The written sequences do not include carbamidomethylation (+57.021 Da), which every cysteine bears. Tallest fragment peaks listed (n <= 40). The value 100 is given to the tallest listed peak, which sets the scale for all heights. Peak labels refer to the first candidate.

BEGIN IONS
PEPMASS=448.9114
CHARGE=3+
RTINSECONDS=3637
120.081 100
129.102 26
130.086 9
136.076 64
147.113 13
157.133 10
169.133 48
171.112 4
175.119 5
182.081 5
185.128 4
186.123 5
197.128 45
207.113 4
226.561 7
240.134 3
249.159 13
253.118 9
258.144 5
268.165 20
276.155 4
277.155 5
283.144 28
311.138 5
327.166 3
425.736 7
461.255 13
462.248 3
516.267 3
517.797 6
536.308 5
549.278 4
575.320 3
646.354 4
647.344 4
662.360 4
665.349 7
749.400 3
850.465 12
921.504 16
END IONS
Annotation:
147.11 y_1 +K
276.16 y_2 +E
536.31 y_4 +FL
665.35 y_5 +E
850.47 y_7 +GK
425.74 y_7^2+
921.50 y_8 +A
461.26 y_8^2+
517.80 y_9^2+ +L
311.14 b_2 +FY
129.10 y_1-H2O
130.09 y_1-NH3
258.14 y_2-H2O
647.34 y_5-H2O
662.36 b_6-H2O
283.14 a_2
157.13 int(LA-CO)
185.13 int(LA)
186.12 int(GK)
249.16 int(YL-CO)
277.16 int(YL)
120.08 immonium F
136.08 immonium Y
Ranked matches:
- FYLAGKEFLEK [99%]
Modifications: none | Molecular formula: C66H97N13O17 | Cleavages seen: 7 of 10 | Order taken from the database: F1-Y2, G5-K6, F8-L9

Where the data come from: Sample: Fervidobacterium pennivorans DSM 9078. Recorded for this sample: strain: DSM 9078; genome: CP003260. enzyme=trypsin. Note that the instrument was Orbitrap Exploris 480.